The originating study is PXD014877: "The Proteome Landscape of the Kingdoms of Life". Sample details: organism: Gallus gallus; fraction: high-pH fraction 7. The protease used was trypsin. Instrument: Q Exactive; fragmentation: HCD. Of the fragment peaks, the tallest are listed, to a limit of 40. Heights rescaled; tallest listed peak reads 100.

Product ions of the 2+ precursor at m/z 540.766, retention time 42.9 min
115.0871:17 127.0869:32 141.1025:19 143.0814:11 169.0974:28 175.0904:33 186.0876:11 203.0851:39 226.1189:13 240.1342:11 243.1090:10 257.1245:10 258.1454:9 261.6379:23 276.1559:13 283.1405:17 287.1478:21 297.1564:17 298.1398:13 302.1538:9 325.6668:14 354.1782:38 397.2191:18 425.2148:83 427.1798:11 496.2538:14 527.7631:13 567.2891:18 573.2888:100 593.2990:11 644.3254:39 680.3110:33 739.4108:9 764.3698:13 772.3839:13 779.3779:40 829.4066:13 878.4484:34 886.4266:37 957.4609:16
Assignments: {"276.1559": "y2 +EK", "680.3110": "y6", "779.3779": "y7 +V", "878.4484": "y8 +V", "203.0851": "b2 +AM", "302.1538": "b3 +V", "258.1454": "y2-H2O", "175.0904": "a2"}
Best match: AMVVSESTEK, probability 0.80
Observed mass: 1079.517 Da